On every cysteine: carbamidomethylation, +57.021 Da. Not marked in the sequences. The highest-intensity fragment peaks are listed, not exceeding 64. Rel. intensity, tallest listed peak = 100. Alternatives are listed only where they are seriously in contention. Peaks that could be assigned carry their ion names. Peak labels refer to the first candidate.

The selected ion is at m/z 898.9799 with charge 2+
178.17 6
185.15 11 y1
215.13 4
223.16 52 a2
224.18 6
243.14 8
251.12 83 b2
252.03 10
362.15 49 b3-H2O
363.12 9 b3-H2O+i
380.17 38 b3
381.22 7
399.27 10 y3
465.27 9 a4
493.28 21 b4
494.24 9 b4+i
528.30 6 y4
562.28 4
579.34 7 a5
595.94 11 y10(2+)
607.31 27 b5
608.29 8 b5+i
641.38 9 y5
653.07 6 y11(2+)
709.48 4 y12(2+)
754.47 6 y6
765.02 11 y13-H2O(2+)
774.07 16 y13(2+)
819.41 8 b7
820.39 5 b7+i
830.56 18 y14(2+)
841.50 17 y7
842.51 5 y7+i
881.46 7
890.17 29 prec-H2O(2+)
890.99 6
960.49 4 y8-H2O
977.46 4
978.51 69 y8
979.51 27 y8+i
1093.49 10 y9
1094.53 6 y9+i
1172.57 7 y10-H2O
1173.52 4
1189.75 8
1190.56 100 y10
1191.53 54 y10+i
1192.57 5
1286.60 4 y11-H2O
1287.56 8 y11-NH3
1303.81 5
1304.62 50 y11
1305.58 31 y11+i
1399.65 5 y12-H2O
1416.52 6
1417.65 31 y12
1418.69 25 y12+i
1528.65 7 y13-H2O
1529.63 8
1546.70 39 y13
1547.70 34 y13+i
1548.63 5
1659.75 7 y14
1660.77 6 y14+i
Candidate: HLEINPDHSIIETLR[+10.0083]
Match probability: 0.99
Mods: a heavy SILAC label on R15 | Chemical formula: C72[13C]6H127N19[15N]4O25 | Precursor mass error: -0.2 ppm | Bonds covered: 13 of 14 | Protein match: Heat shock protein HSP 90-alpha (HSP90AA1, P07900) | Location: 633-647 | Taxon: Homo sapiens | Observed mass: 1795.945 Da

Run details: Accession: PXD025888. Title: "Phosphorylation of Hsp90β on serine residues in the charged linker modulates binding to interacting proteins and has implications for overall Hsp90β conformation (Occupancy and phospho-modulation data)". Taxonomy: Homo sapiens. Instrument: Orbitrap Fusion. Fragment m/z values are accurate only to about 0.5.